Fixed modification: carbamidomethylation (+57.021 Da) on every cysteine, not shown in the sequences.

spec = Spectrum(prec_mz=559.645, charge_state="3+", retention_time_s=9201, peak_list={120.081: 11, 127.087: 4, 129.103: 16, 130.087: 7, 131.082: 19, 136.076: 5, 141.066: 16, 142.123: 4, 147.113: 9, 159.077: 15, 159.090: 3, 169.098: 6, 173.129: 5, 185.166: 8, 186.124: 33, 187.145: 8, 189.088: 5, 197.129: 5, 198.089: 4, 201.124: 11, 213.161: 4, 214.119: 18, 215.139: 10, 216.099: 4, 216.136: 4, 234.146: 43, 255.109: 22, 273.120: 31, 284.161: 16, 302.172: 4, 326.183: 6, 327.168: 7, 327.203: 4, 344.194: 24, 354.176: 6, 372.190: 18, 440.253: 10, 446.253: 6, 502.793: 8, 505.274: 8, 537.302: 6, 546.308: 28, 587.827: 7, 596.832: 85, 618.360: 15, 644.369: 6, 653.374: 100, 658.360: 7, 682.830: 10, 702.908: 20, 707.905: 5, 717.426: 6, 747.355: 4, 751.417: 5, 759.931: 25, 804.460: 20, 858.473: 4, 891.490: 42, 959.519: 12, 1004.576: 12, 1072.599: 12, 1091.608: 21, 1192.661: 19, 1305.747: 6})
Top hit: GTNVITSLSSVLRDSK
Probability: 99%
PTMs: none
Chemical formula: C70H125N21O26
Calculated mass: 1675.9105 Da
Matched intensity: 88%
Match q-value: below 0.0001
Protein match: Cytochrome P450 2C50 (Cyp2c50, Q91X77)
Residues: 384-399
Residues whose order the peaks leave open: G1-T2, R13-D14
What each peak is: y1-H2O 129.103 | y1-NH3 130.087 | a2 131.082 | b2-H2O 141.066 | y1 147.113 | b2 159.077 | internal SL-CO 173.129 | internal VI-CO 185.166 | internal NV-CO 186.124 | internal IT-CO 187.145 | internal TS 189.088 | internal IT-H2O 197.129 | internal TN-H2O 198.089 | internal SL 201.124 | internal VI 213.161 | internal NV 214.119 | internal IT 215.139 | internal TN 216.099 | y2-H2O 216.136 | y2 234.146 | b3-H2O 255.109 | b3 273.120 | internal ITS-H2O 284.161 | internal ITS 302.172 | internal NVI 327.203 | a4 344.194 | b4-H2O 354.176 | b4 372.190 | y8++ 446.253 | y9++ 502.793 | y4 505.274 | y10-H2O++ 537.302 | y10++ 546.308 | y11-H2O++ 587.827 | y11++ 596.832 | y5 618.360 | y12-H2O++ 644.369 | y12++ 653.374 | y13++ 702.908 | y6 717.426 | y14-NH3++ 751.417 | y14++ 759.931 | y7 804.460 | y8 891.490 | y9 1004.576 | y10 1091.608 | y11 1192.661 | y12 1305.747

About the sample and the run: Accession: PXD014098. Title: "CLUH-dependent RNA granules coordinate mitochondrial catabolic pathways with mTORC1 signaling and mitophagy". The sample was taken from Mus musculus. Recorded for this sample: material: primary hepatocytes; genotype: liver-specific Cluh knockout. Proteins were digested with trypsin. Instrument and fragmentation method: Q Exactive, HCD.